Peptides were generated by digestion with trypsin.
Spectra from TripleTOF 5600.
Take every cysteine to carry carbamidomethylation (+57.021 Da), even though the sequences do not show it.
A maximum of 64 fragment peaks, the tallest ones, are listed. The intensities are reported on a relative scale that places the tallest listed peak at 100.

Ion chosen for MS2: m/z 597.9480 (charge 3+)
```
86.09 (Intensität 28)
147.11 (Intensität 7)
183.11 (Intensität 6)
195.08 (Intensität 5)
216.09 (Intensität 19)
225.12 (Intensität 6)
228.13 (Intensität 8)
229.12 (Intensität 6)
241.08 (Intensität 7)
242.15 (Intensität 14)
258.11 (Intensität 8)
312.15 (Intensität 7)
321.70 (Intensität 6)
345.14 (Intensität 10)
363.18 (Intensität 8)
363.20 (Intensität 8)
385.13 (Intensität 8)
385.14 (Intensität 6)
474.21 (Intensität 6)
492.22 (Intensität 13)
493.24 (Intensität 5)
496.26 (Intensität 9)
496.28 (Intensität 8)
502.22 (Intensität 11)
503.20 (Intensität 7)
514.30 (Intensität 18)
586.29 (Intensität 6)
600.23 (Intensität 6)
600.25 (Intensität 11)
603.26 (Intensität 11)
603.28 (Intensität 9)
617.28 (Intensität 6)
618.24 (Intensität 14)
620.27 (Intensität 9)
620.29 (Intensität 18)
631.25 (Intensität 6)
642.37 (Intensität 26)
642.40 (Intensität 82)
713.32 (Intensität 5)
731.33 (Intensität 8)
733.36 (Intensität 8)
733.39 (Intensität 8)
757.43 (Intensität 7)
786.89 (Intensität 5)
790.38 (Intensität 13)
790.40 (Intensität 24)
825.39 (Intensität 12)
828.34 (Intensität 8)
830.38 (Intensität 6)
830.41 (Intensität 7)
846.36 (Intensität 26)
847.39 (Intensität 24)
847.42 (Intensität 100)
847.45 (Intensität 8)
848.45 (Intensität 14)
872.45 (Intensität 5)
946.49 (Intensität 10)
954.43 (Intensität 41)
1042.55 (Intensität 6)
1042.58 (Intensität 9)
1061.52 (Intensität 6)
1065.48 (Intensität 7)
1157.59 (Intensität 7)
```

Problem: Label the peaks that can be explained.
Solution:
m/z 847.42: y8
m/z 86.09: imm L/I
m/z 846.36: b8
m/z 790.40: y7
m/z 216.09: b2
m/z 620.29: y5
m/z 618.24: b6
m/z 492.22: y4
m/z 603.26: y5-NH3
m/z 946.49: y9
m/z 345.14: b3
m/z 828.34: b8-H2O
m/z 363.18: y3
m/z 731.33: b7
m/z 258.11: int(QE)
m/z 733.36: y6
m/z 503.20: b5
m/z 1157.59: y11-NH3
m/z 830.38: y8-NH3
m/z 474.21: y4-H2O
m/z 600.23: b6-H2O
m/z 1061.52: y10
m/z 713.32: b7-H2O

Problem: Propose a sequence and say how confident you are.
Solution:
* SQETGDLDVGGLQETDK - high, 99%

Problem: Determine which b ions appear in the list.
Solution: b2, b3, b5, b6, b7 and b8.

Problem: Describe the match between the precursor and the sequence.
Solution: Expected m/z 597.9463; deviation +2.9 ppm.

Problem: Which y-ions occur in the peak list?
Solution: y3, y4, y5, y6, y7, y8, y9 and y10.